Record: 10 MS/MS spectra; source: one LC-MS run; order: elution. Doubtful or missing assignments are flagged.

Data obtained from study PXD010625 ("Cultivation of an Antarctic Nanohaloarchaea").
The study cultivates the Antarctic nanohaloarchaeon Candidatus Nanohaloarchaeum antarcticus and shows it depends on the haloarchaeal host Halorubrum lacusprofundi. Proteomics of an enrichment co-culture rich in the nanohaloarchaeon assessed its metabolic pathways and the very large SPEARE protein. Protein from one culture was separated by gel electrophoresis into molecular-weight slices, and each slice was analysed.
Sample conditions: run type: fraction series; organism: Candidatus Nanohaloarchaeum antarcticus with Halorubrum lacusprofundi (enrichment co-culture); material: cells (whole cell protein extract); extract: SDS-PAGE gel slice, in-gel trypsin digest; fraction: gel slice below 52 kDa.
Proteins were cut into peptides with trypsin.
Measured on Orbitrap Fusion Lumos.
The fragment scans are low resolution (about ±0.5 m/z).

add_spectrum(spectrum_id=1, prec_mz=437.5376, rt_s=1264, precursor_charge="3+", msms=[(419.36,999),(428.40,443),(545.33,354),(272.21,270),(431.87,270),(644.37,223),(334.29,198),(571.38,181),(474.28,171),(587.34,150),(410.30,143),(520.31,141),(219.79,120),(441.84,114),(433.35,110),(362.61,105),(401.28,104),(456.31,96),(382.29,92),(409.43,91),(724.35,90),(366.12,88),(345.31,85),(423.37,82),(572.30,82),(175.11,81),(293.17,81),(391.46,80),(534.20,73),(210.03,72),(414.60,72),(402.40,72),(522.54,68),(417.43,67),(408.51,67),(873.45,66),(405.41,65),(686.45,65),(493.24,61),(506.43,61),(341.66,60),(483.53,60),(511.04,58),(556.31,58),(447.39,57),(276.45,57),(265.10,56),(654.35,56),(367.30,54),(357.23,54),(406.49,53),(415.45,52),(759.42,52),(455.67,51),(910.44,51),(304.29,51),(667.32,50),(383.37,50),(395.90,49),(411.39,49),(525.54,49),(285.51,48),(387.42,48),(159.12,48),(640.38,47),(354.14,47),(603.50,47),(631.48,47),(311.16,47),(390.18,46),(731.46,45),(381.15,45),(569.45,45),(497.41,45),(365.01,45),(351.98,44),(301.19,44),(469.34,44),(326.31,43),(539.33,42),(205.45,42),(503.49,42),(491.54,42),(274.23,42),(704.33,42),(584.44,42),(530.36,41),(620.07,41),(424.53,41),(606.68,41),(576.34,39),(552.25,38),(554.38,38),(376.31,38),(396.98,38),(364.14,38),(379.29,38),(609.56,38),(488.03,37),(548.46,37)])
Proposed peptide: SRH[+57.0215]NDGWEPR - tentative; or [+57.0215]-SRHNDGWEPR - speculative
These differ only in where the modification sits.
Peaks accounted for, assuming the first: 159.12 = immonium W; 175.11 = y1+; 219.79 = b3++; 272.21 = y2+; 334.29 = b5++; 362.61 = b6++; 401.28 = y3+; 410.30 = a3+; 428.40 = y7-H2O++; 431.87 = p-H2O+++; 520.31 = b8++; 552.25 = b4+; 587.34 = y4+; 644.37 = y5+; 667.32 = b5+; 724.35 = b6+; 759.42 = y6+; 873.45 = y7+; 910.44 = b7+

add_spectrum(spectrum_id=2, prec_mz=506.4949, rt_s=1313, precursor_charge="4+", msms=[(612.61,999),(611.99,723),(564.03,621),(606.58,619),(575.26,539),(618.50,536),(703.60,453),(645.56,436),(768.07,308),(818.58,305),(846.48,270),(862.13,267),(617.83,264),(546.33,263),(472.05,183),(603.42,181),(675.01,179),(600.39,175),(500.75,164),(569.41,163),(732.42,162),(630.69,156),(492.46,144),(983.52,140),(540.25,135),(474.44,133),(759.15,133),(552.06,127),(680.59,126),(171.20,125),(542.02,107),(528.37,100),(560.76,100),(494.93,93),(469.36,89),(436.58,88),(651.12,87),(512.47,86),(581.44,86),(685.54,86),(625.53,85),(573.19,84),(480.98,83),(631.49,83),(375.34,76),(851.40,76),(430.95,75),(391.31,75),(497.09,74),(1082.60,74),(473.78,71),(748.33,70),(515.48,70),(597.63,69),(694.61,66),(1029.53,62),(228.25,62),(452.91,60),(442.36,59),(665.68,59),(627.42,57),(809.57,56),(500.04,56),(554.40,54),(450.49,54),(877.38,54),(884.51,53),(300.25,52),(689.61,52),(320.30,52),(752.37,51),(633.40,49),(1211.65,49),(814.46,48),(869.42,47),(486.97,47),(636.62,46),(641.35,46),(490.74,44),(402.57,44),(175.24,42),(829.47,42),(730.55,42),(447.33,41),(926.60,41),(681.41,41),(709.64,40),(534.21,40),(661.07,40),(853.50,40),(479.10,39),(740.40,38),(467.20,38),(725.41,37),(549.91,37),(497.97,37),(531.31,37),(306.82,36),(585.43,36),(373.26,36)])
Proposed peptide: AVESTEGHEVHNEEVVTR isolated at M+1 - firm
Peaks accounted for: 171.20 = b2+; 175.24 = y1+; 300.25 = b3+; 375.34 = y3+; 469.36 = y12+++; 474.44 = y4+; 492.46 = y8++; 512.47 = y13+++; 542.02 = y9++; 546.33 = y14+++; 575.26 = y15+++; 585.43 = y5-H2O+; 603.42 = y5+; 606.58 = y10++; 651.12 = y17+++; 675.01 = y11++; 703.60 = y12++; 732.42 = y6+; 768.07 = y13++; 818.58 = y14++; 829.47 = y7-NH3+; 846.48 = y7+; 862.13 = y15++; 926.60 = y16++; 983.52 = y8+; 1082.60 = y9+; 1211.65 = y10+

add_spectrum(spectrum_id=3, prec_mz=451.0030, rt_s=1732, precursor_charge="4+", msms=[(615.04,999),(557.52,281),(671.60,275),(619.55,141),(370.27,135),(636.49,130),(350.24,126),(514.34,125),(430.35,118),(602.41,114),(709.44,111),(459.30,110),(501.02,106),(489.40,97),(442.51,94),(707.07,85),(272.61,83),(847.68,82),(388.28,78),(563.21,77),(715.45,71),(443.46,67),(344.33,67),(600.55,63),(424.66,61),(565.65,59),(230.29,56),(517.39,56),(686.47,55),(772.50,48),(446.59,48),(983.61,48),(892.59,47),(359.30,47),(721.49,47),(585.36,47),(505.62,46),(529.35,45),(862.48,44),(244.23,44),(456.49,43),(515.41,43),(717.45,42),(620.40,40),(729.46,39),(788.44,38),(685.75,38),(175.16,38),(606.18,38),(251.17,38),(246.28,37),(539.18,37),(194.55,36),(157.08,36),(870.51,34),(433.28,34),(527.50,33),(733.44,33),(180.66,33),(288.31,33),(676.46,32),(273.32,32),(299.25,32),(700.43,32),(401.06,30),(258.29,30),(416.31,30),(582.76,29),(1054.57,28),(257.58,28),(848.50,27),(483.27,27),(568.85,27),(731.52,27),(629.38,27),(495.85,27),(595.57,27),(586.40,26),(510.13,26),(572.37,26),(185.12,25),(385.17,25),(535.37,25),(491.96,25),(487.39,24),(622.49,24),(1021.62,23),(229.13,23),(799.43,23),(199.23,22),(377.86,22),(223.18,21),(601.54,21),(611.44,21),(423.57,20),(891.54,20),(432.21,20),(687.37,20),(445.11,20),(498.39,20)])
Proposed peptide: HIHAIDIDREAVAIAR isolated at M+1 - firm
Peaks accounted for: 175.16 = y1+; 246.28 = y2+; 251.17 = b2+; 359.30 = y3+; 370.27 = b3-H2O+; 388.28 = b3+; 430.35 = y4+; 459.30 = b4+; 501.02 = y9++; 529.35 = y5+; 557.52 = y10++; 572.37 = b5+; 600.55 = y6+; 601.54 = y6+ iso1; 615.04 = y11++; 636.49 = b11++; 671.60 = y12++; 707.07 = y13++; 729.46 = y7+

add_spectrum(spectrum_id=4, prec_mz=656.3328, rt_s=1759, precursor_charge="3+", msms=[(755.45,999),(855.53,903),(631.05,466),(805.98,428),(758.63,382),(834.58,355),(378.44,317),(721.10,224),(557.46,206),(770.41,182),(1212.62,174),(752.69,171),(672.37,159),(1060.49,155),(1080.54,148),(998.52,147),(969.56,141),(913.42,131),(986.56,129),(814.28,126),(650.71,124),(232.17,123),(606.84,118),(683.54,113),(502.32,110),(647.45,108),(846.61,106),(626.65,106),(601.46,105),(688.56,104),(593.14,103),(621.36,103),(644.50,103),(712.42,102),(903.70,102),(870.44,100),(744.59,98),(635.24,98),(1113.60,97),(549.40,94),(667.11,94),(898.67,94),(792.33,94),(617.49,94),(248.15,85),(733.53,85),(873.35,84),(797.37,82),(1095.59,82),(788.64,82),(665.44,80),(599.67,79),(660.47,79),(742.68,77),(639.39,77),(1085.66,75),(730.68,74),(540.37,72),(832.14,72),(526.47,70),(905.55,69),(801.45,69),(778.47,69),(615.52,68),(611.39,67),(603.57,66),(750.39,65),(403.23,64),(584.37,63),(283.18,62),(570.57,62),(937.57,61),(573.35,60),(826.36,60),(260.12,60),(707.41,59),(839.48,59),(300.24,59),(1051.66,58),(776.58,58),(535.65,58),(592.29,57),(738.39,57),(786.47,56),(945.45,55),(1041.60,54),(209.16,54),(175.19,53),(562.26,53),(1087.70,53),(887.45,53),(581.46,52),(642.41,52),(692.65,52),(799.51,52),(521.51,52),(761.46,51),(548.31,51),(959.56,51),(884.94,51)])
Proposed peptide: [+57.0215]-NKYEYDKDVPGVVLDR - tentative; or NK[+57.0215]YEYDKDVPGVVLDR - speculative
These differ only in where the modification sits.
Peaks accounted for, assuming the first: 175.19 = y1+; 232.17 = b3++; 283.18 = b2-NH3+; 300.24 = b2+; 378.44 = b5++ or y7++; 403.23 = y3+; 502.32 = y4+; 549.40 = y10++; 557.46 = b8++; 584.37 = y5-NH3+; 592.29 = b4+; 601.46 = y5+; 606.84 = b9++ or y11++; 650.71 = p-H2O+++; 688.56 = y12++; 733.53 = b12++; 755.45 = y7+; 834.58 = y14++; 839.48 = b14++; 870.44 = b6+; 898.67 = y15++; 969.56 = y9+; 998.52 = b7+; 1113.60 = b8+; 1212.62 = b9+ or y11+

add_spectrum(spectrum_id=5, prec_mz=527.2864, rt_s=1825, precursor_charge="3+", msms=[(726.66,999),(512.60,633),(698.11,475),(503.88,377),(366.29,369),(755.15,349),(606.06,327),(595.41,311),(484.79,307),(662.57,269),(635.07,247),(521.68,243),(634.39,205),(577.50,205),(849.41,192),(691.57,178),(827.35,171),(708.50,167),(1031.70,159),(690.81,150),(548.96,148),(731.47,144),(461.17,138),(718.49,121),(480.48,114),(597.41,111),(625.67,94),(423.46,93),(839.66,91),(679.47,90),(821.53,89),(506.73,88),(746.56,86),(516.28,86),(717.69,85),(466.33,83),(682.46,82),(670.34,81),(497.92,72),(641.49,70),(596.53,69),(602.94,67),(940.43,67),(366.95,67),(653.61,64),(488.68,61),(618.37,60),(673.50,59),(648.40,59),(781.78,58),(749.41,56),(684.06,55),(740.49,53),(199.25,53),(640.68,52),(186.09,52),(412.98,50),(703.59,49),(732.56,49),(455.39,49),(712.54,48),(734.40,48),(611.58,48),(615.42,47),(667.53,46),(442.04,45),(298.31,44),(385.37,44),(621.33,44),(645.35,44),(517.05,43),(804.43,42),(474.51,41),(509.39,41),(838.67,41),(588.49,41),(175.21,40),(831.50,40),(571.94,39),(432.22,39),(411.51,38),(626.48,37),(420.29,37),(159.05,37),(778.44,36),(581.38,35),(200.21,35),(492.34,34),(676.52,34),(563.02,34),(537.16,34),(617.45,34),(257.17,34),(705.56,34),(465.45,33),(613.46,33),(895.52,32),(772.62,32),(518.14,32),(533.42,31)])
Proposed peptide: [+57.0215]-AGALNHLDIWTRR - tentative; or AGALNH[+57.0215]LDIWTRR - speculative
These differ only in where the modification sits.
Peaks accounted for, assuming the first: 159.05 = immonium W; 175.21 = y1+; 186.09 = b2+; 257.17 = b3+; 366.29 = y8+++ or y5++; 432.22 = y3+; 466.33 = b5-H2O+; 480.48 = y7++; 484.79 = y12+++; 548.96 = y8++; 606.06 = y9++; 618.37 = y4+; 621.33 = b6+; 625.67 = b11++; 662.57 = y10++; 698.11 = y11++; 726.66 = y12++; 731.47 = y5+; 732.56 = y5+ iso1; 734.40 = b7+; 849.41 = b8+

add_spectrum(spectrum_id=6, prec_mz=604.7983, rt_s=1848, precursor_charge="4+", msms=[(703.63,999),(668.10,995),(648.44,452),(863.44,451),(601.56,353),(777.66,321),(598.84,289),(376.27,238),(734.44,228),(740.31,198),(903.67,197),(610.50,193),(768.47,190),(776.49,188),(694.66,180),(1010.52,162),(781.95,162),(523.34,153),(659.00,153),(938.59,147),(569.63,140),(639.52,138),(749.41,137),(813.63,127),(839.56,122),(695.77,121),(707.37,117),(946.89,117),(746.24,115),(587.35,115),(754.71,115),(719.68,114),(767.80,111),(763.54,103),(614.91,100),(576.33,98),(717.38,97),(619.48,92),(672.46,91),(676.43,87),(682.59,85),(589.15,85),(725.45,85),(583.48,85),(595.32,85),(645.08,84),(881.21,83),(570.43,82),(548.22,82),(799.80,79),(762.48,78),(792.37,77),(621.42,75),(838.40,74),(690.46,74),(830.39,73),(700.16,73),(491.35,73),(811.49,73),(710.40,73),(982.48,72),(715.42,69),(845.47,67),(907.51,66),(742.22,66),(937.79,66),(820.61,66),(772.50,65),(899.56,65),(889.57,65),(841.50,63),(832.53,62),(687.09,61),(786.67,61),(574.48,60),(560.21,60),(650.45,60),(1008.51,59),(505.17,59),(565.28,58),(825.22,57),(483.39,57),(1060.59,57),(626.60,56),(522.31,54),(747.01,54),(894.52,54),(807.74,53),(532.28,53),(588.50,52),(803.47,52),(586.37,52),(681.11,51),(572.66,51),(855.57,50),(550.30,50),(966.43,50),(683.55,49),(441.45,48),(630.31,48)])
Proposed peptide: KQAYGADEFAGLRTPAESFGSGR isolated at M+1 - firm
Peaks accounted for: 376.27 = y4+; 491.35 = b4+; 523.34 = y5+; 610.50 = y6+; 619.48 = b6+; 639.52 = y12++; 668.10 = y13++; 703.63 = y14++; 717.38 = b7-NH3+; 734.44 = b7+; 803.47 = b15++; 841.50 = y16++; 845.47 = b8-H2O+; 863.44 = b8+; 903.67 = b17++; 907.51 = y9+; 1008.51 = y10+; 1010.52 = b9+

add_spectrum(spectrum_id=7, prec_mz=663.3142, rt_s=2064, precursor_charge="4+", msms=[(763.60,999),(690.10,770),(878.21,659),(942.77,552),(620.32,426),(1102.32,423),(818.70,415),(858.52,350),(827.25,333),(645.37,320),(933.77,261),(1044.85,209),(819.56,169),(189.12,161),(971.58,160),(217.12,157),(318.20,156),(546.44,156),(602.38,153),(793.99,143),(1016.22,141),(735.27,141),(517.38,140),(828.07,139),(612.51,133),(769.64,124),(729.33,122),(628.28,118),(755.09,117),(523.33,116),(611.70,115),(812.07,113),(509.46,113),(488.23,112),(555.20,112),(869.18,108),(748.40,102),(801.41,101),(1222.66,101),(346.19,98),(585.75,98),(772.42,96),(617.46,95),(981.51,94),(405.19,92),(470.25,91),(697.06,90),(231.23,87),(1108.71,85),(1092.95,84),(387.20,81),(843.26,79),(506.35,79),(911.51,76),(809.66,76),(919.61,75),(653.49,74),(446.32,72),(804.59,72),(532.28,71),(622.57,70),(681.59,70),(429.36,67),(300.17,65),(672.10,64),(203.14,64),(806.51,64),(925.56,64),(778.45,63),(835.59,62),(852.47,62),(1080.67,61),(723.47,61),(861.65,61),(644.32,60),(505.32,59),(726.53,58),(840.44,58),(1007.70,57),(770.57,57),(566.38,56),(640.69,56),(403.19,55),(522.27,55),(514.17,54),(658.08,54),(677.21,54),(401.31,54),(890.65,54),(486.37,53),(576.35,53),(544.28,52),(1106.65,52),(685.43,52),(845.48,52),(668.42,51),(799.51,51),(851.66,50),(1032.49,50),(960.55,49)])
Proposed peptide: SETEDGFETQFGVNHLGHFALTGR isolated at M+1 - firm
Peaks accounted for: 189.12 = a2+; 217.12 = b2+; 300.17 = b3-H2O+; 318.20 = b3+; 401.31 = y7++; 446.32 = y4+; 486.37 = y9++; 509.46 = y14+++; 517.38 = y5+; 544.28 = b5-H2O+; 585.75 = y16+++; 690.10 = y13++; 697.06 = y19+++; 748.40 = b7-H2O+; 763.60 = y14++; 801.41 = y7+; 812.07 = y22+++; 818.70 = y15-H2O++; 827.25 = y15++; 858.52 = y8+; 869.18 = y16-H2O++; 878.21 = y16++; 942.77 = y17++; 971.58 = y9+; 1016.22 = y18++; 1044.85 = y19++; 1102.32 = y20++; 1108.71 = y10+; 1222.66 = y11+

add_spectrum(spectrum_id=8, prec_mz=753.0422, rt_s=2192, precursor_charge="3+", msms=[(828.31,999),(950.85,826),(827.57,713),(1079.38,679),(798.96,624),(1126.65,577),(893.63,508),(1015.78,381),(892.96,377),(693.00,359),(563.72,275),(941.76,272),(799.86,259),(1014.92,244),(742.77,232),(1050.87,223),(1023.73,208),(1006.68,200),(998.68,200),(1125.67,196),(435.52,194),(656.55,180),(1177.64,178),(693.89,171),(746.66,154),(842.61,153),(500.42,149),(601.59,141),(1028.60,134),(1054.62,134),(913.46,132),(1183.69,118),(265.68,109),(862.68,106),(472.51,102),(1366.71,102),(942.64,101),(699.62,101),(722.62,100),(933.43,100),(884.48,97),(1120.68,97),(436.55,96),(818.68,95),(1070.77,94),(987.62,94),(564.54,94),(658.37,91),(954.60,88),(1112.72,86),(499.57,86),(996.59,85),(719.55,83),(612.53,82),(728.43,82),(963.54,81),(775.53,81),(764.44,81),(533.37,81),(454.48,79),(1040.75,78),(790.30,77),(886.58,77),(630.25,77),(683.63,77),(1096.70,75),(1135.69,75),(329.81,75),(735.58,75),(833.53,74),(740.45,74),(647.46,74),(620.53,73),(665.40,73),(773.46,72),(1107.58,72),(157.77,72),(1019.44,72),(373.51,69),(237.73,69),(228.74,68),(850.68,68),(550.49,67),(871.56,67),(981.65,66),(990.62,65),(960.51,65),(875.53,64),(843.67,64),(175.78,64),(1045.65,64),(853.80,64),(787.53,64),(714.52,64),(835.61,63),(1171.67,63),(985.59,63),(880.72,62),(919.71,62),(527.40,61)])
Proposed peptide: unknown

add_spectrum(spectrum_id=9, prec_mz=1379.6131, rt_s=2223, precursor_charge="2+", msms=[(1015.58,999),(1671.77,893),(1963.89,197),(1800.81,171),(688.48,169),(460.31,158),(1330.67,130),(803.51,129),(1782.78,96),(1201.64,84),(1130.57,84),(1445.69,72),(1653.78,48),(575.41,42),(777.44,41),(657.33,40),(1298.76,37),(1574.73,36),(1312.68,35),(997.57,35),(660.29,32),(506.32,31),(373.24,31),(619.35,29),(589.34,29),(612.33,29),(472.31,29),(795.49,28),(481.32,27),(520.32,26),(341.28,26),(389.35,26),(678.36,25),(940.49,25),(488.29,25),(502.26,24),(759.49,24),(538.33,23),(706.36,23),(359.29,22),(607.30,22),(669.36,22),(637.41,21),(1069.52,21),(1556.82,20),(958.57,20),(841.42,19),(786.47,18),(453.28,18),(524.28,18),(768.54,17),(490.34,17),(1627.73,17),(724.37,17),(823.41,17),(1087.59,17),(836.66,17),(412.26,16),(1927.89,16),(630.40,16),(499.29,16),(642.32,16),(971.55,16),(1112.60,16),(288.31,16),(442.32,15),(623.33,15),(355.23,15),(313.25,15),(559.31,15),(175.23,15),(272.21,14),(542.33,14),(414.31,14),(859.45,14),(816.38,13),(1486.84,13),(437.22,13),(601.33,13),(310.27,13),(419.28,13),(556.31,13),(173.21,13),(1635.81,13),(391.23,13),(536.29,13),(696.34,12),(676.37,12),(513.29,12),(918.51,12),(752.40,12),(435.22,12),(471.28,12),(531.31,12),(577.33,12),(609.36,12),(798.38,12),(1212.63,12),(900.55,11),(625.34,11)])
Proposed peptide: TAVSMFSAYEPEDDADPEDLDATLR - good
Peaks accounted for: 341.28 = b4-H2O+; 359.29 = b4+; 389.35 = y3+; 460.31 = y4+; 472.31 = b5-H2O+; 575.41 = y5+; 619.35 = b6-H2O+; 637.41 = b6+; 688.48 = y6+; 706.36 = b7-H2O+; 777.44 = b8-H2O+; 795.49 = b8+; 803.51 = y7+; 940.49 = b9-H2O+; 1069.52 = b10-H2O+; 1312.68 = y12-H2O+; 1330.67 = y12+; 1445.69 = y13+; 1574.73 = y14+; 1653.78 = y15-H2O+; 1671.77 = y15+; 1782.78 = y16-H2O+; 1800.81 = y16+; 1963.89 = y17+

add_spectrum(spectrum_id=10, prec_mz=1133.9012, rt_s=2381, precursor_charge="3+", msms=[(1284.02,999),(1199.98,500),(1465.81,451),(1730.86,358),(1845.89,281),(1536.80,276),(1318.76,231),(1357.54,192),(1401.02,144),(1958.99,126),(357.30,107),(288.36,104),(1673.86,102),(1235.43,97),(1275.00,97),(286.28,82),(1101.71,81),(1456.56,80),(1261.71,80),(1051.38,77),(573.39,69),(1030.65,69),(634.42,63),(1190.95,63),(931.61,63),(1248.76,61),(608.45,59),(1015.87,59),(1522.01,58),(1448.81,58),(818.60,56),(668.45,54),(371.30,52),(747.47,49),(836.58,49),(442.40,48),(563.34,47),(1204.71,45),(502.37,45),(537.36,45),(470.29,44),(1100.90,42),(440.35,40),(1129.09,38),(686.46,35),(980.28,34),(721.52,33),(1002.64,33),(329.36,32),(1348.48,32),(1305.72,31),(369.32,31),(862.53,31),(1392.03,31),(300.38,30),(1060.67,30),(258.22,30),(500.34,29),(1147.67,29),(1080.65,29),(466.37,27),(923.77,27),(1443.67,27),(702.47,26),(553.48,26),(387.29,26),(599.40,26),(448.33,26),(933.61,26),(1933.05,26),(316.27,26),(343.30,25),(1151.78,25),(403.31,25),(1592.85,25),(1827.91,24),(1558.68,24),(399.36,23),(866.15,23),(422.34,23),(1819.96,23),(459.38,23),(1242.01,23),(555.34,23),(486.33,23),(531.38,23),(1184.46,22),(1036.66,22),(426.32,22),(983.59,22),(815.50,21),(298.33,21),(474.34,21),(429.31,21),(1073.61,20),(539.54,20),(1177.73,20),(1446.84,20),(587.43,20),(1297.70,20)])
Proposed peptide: VADAIESFPAPTVAAIDGHAFGGGSELALAC[+57.0215]DLR isolated at M+1 - good
Peaks accounted for: 258.22 = a3+; 286.28 = b3+; 288.36 = y2+; 357.30 = b4+; 403.31 = y3+; 442.40 = a5+; 470.29 = b5+; 563.34 = y4+; 599.40 = b6+; 634.42 = y5+; 668.45 = b7-H2O+; 686.46 = b7+; 747.47 = y6+; 815.50 = b8-H2O+; 818.60 = y7+; 866.15 = y17++; 931.61 = y8+; 980.28 = y19++; 983.59 = b10-H2O+; 1060.67 = y9+; 1080.65 = b11-H2O+; 1147.67 = y10+; 1199.98 = y24++; 1204.71 = y11+; 1235.43 = y25++; 1261.71 = y12+; 1275.00 = y26-H2O++; 1284.02 = y26++; 1318.76 = y13+; 1357.54 = y27++; 1401.02 = y28++; 1448.81 = y14-NH3+; 1456.56 = y29-H2O++; 1465.81 = y14+; 1522.01 = y30++; 1536.80 = y15+; 1673.86 = y16+; 1730.86 = y17+; 1827.91 = y18-H2O+; 1845.89 = y18+; 1958.99 = y19+